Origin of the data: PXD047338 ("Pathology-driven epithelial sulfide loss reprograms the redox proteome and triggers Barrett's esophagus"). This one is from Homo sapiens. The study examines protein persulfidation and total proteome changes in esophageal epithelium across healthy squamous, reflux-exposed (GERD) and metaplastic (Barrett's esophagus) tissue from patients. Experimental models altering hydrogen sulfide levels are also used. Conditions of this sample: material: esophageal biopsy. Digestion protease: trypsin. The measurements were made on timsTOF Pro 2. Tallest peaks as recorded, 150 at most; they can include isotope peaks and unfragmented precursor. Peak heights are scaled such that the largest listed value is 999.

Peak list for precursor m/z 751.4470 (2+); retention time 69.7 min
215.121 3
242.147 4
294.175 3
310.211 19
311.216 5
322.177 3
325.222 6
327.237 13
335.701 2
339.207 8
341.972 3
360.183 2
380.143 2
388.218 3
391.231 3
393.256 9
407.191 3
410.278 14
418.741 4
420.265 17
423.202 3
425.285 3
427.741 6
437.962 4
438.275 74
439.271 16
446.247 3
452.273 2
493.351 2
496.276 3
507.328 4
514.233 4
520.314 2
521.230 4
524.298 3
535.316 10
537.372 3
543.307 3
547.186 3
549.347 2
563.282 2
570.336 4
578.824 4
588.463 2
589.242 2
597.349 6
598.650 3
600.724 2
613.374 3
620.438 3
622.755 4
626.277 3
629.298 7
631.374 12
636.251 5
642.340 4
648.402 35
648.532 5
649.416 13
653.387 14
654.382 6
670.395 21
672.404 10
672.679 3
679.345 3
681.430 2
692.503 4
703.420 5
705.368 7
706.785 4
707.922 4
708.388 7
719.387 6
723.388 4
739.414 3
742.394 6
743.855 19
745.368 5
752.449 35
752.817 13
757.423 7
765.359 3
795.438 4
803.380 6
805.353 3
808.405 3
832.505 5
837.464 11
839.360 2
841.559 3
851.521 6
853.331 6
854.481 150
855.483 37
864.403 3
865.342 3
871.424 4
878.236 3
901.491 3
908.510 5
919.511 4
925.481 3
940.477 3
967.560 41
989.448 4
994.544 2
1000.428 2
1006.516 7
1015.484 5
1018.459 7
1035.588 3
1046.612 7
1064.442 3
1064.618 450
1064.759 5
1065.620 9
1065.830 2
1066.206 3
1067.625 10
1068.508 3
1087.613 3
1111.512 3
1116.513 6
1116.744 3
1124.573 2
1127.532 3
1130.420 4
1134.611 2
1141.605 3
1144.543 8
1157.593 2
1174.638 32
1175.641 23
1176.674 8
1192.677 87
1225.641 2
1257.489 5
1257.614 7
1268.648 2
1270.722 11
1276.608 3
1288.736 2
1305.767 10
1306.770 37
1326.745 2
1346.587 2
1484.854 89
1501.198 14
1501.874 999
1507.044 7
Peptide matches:
  PVLQPLPSPGVGGKR - 90%
PTMs: none
Calculated monoisotopic mass: 1500.8776 Da
Matched intensity: 74%
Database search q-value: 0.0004
From protein: Collagen alpha-3(VI) chain (COL6A3, P12111)
Position in protein: 1218-1232
Organism: Homo sapiens
Neutral mass: 1500.879 Da
Identified fragments:
670.40 → y_7
335.70 → y_7++
757.42 → y_8
854.48 → y_9
427.74 → y_9++
967.56 → y_10
1064.62 → y_11
1192.68 → y_12
1305.77 → y_13
653.39 → y_13++
310.21 → b_3
438.28 → b_4
535.32 → b_5
648.40 → b_6
832.51 → b_8
739.41 → y_8-H2O
837.46 → y_9-NH3
418.74 → y_9-H2O++
1046.61 → y_11-H2O
524.30 → y_11-NH3++
1288.74 → y_13-NH3
420.27 → b_4-H2O
631.37 → b_6-NH3
1067.63 → b_11-H2O
410.28 → a_4
507.33 → a_5
1501.87 → precursor
242.15 → internal LQ
311.22 → b_3 isotope
855.48 → y_9 isotope
1065.62 → y_11 isotope